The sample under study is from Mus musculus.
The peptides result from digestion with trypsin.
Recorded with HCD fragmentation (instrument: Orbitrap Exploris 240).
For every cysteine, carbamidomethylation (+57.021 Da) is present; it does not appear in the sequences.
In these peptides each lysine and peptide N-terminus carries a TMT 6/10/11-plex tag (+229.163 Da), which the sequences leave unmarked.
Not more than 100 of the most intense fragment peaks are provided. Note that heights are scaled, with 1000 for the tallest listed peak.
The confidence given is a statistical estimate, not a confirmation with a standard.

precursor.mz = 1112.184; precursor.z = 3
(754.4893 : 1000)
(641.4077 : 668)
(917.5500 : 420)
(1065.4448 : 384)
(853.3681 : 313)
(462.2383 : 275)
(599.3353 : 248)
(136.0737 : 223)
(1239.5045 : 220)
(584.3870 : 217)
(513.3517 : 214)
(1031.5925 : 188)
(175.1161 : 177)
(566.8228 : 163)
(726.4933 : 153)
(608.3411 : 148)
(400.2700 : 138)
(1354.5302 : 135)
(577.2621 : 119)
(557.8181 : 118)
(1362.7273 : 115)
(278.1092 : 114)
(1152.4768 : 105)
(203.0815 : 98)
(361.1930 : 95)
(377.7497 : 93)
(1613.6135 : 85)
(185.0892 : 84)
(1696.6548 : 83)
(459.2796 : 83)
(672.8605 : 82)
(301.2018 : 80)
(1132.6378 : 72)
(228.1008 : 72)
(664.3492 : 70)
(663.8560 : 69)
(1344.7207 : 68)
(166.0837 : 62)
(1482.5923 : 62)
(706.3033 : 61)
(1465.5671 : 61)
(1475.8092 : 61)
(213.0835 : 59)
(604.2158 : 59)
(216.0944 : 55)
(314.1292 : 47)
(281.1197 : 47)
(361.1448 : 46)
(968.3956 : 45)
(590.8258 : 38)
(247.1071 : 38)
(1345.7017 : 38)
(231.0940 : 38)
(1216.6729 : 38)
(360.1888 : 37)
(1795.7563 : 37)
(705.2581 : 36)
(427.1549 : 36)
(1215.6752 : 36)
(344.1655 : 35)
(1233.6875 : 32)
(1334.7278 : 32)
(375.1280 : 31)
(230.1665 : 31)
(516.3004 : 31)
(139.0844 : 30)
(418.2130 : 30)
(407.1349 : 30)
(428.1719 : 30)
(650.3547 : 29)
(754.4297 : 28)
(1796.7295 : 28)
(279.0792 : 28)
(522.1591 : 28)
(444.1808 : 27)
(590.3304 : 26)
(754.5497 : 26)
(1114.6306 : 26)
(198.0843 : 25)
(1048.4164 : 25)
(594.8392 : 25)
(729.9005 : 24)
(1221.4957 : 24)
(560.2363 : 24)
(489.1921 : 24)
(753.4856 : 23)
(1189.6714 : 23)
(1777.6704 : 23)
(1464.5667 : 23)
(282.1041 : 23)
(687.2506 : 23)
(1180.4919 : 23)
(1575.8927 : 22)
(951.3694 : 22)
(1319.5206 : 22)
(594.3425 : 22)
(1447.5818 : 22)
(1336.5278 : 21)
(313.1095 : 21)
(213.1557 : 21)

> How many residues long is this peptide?
Residue count: 27.

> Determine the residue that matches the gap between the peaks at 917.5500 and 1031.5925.
Gap of 114.0425 observed, consistent with residue mass 114.0429 for asparagine (N).

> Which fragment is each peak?
175.1161 = y1, 361.1930 = y2, 462.2383 = y3, 577.2621 = y4, 706.3033 = y5, 853.3681 = y6, 968.3956 = y7, 1065.4448 = y8, 1152.4768 = y9, 1239.5045 = y10, 1354.5302 = y11, 1482.5923 = y12, 1613.6135 = y13, 301.2018 = b1, 400.2700 = b2, 513.3517 = b3, 584.3870 = b4, 641.4077 = b5, 754.4893 = b6, 917.5500 = b7, 1031.5925 = b8, 1132.6378 = b9, 1233.6875 = b10, 1362.7273 = b11, 1475.8092 = b12, 344.1655 = y2-NH3, 560.2363 = y4-NH3, 951.3694 = y7-NH3, 1048.4164 = y8-NH3, 1221.4957 = y10-H2O, 1336.5278 = y11-H2O, 1464.5667 = y12-H2O, 1465.5671 = y12-NH3, 1696.6548 = y14-CH4SO, 1114.6306 = b9-H2O, 1215.6752 = b10-H2O, 1344.7207 = b11-H2O, 1345.7017 = b11-NH3, 726.4933 = a6, 1334.7278 = a11, 185.0892 = internal-SP, 198.0843 = internal-NT-H2O, 213.0835 = internal-PD, 213.1557 = internal-VL, 216.0944 = internal-NT, 231.0940 = internal-TE, 247.1071 = internal-VM[Oxidation], 278.1092 = internal-YN, 279.0792 = internal-M[Oxidation]M, 360.1888 = internal-LVM[Oxidation], 375.1280 = internal-MQD, 407.1349 = internal-M[Oxidation]MQ, 489.1921 = internal-PDFE, 522.1591 = internal-M[Oxidation]MQD, 604.2158 = internal-PDFED, 705.2581 = internal-PDFEDT, 136.0737 = immonium Y, 230.1665 = whole tag, 1216.6729 = b10-H2O 13C

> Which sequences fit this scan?
AVLAGIYNTTELVM[Oxidation]MQDSSPDFEDTWR, probable, 95%; else AVLAGIYNTTELVMM[Oxidation]QDSSPDFEDTWR, outside chance, 5%
These differ only in where the modification sits.

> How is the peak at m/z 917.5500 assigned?
The signal at m/z 917.5500 corresponds to b7, namely the first 7 residues (AVLAGIY), charge 1+.

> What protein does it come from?
Ubiquinone biosynthesis protein COQ9, mitochondrial (Coq9, Q8K1Z0), residues 240 to 266.

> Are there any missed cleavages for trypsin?
No site was missed.

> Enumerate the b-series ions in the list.
b1, b2, b3, b4, b5, b6, b7, b8, b9, b10, b11 and b12.